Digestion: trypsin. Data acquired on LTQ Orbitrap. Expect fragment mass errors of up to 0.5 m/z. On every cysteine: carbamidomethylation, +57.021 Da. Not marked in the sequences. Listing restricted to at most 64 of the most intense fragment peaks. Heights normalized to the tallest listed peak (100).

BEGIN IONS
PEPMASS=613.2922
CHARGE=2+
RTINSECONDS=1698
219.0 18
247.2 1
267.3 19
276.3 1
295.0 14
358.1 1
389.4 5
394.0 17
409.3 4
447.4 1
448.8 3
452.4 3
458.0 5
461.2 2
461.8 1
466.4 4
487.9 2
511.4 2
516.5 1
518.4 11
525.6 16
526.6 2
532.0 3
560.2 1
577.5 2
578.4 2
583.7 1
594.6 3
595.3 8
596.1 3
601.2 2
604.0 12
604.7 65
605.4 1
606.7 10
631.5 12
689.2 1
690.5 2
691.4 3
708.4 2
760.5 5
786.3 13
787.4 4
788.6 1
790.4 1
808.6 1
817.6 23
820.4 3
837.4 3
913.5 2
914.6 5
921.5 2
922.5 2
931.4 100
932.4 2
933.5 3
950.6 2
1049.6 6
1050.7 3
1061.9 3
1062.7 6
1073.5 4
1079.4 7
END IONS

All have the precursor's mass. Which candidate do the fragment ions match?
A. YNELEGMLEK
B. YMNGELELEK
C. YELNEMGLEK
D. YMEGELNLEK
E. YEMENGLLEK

YMNGELELEK, listed as B. Counting the matched b and y ions gives 8 for A, 17 for B, 10 for C, 10 for D and 8 for E.

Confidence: almost certain, 99%
Ions assigned: 276.3 [y2] | 389.4 [y3] | 518.4 [y4] | 631.5 [y5] | 760.5 [y6] | 817.6 [y7] | 931.4 [y8] | 532.0 [y9++] | 409.3 [b3] | 595.3 [b5] | 708.4 [b6] | 837.4 [b7] | 950.6 [b8] | 1079.4 [b9] | 914.6 [y8-NH3] | 691.4 [b6-NH3] | 820.4 [b7-NH3] | 933.5 [b8-NH3] | 267.3 [a2] | 604.7 [precursor-H2O++] | 932.4 [y8 isotope]